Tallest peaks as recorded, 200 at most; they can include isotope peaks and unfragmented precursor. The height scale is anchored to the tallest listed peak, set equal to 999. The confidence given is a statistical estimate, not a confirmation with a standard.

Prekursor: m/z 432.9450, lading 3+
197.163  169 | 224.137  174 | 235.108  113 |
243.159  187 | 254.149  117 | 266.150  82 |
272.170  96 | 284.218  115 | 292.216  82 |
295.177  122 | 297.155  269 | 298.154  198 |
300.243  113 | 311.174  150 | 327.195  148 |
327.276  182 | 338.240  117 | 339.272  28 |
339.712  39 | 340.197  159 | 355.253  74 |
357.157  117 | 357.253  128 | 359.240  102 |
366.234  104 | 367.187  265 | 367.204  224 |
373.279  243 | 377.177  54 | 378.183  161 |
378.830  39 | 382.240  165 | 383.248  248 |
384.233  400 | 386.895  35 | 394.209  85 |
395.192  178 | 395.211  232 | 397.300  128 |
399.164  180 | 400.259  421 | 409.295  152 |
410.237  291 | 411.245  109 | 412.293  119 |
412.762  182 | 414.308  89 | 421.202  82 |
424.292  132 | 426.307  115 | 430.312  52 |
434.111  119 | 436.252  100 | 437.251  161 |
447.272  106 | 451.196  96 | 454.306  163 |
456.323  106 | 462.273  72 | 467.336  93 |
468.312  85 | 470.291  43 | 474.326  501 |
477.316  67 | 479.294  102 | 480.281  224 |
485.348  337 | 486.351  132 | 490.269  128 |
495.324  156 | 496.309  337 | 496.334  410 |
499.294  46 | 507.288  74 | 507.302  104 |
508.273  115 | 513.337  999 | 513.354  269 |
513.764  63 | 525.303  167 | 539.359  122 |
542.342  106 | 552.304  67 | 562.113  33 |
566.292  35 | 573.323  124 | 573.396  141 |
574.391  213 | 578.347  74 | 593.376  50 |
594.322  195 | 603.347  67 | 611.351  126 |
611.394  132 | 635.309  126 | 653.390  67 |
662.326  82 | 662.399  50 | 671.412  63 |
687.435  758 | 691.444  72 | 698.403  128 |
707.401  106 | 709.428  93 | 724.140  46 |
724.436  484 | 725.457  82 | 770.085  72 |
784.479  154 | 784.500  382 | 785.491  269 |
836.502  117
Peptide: KLASLPNVTIIK
Estimated confidence: 0.99
Not ruled out: none in contention
Elemental formula: C60H109N15O16 | Monoisotopic mass: 1295.8177 Da | Error: -3.5 ppm | Bonds covered: 6 of 11 | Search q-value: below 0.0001 | Protein's organism: Caulobacter vibrioides
Peak labels: y3 at 373.279, b4-H2O at 382.240, y7-NH3++ at 384.233, b4 at 400.259, y4-H2O at 456.323, y4 at 474.326, b5-H2O at 495.324, b5-NH3 at 496.309, b5 at 513.337, internal-PNVTI at 525.303, y5 at 573.396, b6-NH3 at 593.376, y6 at 687.435, b7-NH3 at 707.401, b7 at 724.436, y7 at 784.500

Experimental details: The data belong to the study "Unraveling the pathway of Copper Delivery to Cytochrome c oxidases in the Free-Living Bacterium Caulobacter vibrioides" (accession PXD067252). The sample analysed here came from Caulobacter vibrioides NA1000. The peptides come from proteins digested with trypsin. Instrument | timsTOF Pro.